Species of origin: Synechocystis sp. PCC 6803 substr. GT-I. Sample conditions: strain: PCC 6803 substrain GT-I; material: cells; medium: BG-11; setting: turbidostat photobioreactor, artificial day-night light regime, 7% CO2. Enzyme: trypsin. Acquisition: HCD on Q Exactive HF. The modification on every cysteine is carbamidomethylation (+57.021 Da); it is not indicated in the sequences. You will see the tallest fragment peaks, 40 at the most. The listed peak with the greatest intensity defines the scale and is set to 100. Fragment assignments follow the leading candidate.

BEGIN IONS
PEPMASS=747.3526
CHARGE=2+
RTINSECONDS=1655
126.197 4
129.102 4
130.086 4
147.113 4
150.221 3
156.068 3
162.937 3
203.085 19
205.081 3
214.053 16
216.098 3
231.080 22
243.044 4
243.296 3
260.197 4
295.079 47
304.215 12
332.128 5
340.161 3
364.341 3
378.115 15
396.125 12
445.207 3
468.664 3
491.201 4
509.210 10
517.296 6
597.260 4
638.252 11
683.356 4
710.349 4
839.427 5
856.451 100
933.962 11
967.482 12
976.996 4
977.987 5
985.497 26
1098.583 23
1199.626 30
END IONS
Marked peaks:
  147.113 y_1+ +K
  260.197 y_2+ +L
  517.296 y_4+ +EQ
  856.451 y_7+ +PNQ
  985.497 y_8+ +E
  1098.583 y_9+ +L
  1199.626 y_10+ +T
  295.079 b_2+ +M[Oxidation]M[Oxidation]
  396.125 b_3+ +T
  509.210 b_4+ +L
  638.252 b_5+ +E
  129.102 y_1-H2O+
  130.086 y_1-NH3+
  839.427 y_7-NH3+
  967.482 y_8-H2O+
  231.080 b_2-CH4SO+
  332.128 b_3-CH4SO+
  378.115 b_3-H2O+
  491.201 b_4-H2O+
  340.161 int PNQ
  597.260 int PNQEQ
  710.349 int PNQEQL
Suggested sequence: M[Oxidation]M[Oxidation]TLEPNQEQLK
P(correct): 99%
Modified residues: oxidation on M1 and oxidation on M2; Precursor mass error: +0.3 ppm; Intensity explained: 77%; Bond coverage: 7 of 11; Stretches of unproven order: P6-Q8, E9-Q10